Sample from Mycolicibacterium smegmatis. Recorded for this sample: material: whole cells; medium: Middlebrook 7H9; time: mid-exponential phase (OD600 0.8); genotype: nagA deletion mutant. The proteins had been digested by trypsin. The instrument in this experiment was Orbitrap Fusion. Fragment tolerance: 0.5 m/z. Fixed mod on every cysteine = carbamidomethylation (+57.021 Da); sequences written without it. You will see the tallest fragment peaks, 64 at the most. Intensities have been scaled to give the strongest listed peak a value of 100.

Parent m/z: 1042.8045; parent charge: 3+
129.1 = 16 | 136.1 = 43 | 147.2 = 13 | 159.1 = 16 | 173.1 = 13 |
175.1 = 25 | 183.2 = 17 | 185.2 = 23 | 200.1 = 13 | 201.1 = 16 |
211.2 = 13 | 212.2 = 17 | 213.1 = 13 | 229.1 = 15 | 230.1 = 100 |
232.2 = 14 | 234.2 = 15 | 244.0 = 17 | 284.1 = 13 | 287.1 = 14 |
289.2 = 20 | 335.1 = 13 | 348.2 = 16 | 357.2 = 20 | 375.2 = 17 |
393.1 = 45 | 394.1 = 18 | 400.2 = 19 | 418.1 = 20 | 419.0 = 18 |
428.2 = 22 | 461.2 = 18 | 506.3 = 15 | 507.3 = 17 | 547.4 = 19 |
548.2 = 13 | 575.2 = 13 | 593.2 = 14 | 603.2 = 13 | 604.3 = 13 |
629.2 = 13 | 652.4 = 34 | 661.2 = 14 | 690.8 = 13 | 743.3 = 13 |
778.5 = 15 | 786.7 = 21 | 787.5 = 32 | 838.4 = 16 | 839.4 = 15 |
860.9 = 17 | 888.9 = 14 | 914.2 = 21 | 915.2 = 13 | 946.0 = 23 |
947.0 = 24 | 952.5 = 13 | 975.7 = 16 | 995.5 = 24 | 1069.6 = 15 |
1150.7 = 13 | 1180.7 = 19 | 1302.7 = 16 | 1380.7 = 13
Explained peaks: 230.1 = b2, 393.1 = b3, 136.1 = imm(Y), 652.4 = y5, 175.1 = y1, 418.1 = y3, 400.2 = y3-H2O, 860.9 = y14(2+), 375.2 = b3-H2O, 159.1 = imm(W), 838.4 = y6, 506.3 = b4, 232.2 = y2, 661.2 = y16(3+), 952.5 = y7
First choice: DNYIAAGGNNGVFNFPNNGTHNWAYWGR
Chance of being right: 0.90
PTMs: none
Elemental formula: C141H188N42O41
Intensity explained: 34%
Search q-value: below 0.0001
Stretches of unproven order: D1-N2, A5-V12, F13-N14, F15-H21, A24-Y25